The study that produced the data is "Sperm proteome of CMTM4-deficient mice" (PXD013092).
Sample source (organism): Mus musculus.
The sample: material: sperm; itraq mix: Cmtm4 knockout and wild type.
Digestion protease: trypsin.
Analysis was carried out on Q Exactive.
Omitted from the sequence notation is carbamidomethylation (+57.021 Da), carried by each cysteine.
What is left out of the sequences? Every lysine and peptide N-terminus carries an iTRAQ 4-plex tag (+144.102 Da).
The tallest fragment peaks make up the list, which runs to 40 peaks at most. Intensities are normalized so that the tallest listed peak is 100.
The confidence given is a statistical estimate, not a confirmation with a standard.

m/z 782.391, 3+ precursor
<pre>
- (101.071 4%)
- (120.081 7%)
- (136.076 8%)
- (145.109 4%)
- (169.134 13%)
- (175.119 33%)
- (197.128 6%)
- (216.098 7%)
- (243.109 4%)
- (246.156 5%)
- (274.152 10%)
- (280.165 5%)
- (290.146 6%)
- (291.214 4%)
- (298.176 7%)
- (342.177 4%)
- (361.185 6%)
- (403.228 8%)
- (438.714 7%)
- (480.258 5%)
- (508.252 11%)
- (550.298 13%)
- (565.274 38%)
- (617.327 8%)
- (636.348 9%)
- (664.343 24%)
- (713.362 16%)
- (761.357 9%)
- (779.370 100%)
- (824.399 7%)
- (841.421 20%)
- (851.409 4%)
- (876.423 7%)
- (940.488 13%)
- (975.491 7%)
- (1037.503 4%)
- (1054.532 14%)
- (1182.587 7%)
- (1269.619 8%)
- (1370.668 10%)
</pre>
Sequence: ESFGVDPVTSQNVQYFLDR (confidence 99%)
Calculated monoisotopic mass: 2344.1457 Da
Backbone bonds with an ion: 18 of 18
From protein: [Pyruvate dehydrogenase (acetyl-transferring)] kinase isozyme 1, mitochondrial (Pdk1, Q8BFP9)
Residues: 165-183
Taxon: Mus musculus
Precursor neutral mass: 2344.151 Da
Fragment matches:
mz,ion
175.119,y1 +R
290.146,y2 +D
403.228,y3 +L
550.298,y4 +F
713.362,y5 +Y
841.421,y6 +Q
940.488,y7 +V
1054.532,y8 +N
1182.587,y9 +Q
1269.619,y10 +S
1370.668,y11 +T
274.152,b1 +E
361.185,b2 +S
508.252,b3 +F
565.274,b4 +G
664.343,b5 +V
779.370,b6 +D
876.423,b7 +P
975.491,b8 +V
824.399,y6-NH3
1037.503,y8-NH3
761.357,b6-H2O
246.156,a1
480.258,a3
636.348,a5
169.134,PV-CO internal
197.128,PV internal
216.098,SQ internal
243.109,QN internal
280.165,PVT-H2O internal
298.176,PVT internal
342.177,QNV internal
101.071,imm(Q)
120.081,imm(F)
136.076,imm(Y)
145.109,intact tag